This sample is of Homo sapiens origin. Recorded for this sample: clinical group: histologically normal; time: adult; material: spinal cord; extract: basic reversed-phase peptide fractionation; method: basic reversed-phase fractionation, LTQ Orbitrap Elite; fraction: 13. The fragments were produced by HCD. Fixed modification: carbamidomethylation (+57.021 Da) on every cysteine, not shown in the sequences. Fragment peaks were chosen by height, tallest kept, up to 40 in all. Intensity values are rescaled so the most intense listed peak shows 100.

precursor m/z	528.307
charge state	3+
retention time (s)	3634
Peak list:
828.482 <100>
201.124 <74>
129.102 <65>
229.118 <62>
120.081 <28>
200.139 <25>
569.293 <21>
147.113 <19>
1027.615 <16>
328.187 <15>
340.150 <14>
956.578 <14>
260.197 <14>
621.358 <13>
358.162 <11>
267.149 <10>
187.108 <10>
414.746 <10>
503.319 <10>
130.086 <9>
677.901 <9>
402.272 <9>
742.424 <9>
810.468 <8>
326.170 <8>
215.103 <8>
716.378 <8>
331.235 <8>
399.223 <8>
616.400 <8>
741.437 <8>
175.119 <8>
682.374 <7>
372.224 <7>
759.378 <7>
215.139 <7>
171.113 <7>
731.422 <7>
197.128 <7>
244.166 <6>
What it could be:
1) VELDVAKPDLTAALK, probability 99%
Mods: none
Elemental formula: C71H123N17O23
Share of listed intensity explained: 86%
Residues the ladder does not order: D4-V5, P8-D9
Peak assignments: 129.102 (y1-18) | 130.086 (y1-17) | 147.113 (y1) | 171.113 (VA internal) | 187.108 (DV-28 internal) | 197.128 (LT-18 internal) | 200.139 (AK internal) | 201.124 (a2) | 215.103 (DV internal) | 215.139 (LT internal) | 229.118 (b2) | 260.197 (y2) | 326.170 (PDL internal) | 328.187 (LDV internal) | 331.235 (y3) | 340.150 (ELD-18 internal) | 358.162 (ELD internal) | 399.223 (LDVA internal) | 402.272 (y4) | 414.746 (y8^2) | 503.319 (y5) | 569.293 (PDLTAA internal) | 616.400 (y6) | 621.358 (y12^2) | 677.901 (y13^2) | 742.424 (y14^2) | 810.468 (y8-18) | 828.482 (y8) | 956.578 (y9) | 1027.615 (y10)